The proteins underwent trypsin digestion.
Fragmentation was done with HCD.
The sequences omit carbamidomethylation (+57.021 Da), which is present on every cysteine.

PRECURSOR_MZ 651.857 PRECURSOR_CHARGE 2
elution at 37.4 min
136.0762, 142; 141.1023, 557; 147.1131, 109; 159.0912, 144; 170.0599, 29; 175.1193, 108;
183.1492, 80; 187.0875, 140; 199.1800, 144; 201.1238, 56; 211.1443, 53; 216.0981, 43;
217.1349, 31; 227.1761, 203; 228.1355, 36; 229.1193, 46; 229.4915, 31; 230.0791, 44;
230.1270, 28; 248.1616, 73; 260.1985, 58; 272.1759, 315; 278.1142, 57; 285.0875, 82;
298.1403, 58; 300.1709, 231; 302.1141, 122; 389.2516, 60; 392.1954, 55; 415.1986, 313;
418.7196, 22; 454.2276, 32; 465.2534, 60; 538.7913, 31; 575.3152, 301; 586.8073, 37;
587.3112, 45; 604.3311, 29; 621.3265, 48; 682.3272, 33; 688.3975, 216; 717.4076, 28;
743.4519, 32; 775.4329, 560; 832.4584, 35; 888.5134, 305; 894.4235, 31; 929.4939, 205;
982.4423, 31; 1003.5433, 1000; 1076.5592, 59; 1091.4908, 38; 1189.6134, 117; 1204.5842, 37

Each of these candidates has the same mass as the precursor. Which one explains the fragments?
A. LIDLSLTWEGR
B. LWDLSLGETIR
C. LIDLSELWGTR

Which one? B, LWDLSLGETIR. b and y ions matched in the spectrum: 3 for A, 10 for B and 3 for C.

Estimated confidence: 99%
Matched peaks: 175.1193 = y1; 389.2516 = y3; 575.3152 = y5; 688.3975 = y6; 775.4329 = y7; 888.5134 = y8; 1003.5433 = y9; 1189.6134 = y10; 300.1709 = b2; 415.1986 = b3; 586.8073 = y10-NH3^2+; 272.1759 = a2; 201.1238 = internal LS; 229.1193 = internal DL; 302.1141 = internal WD; 159.0912 = imm. W; 587.3112 = y10-NH3^2+ isotope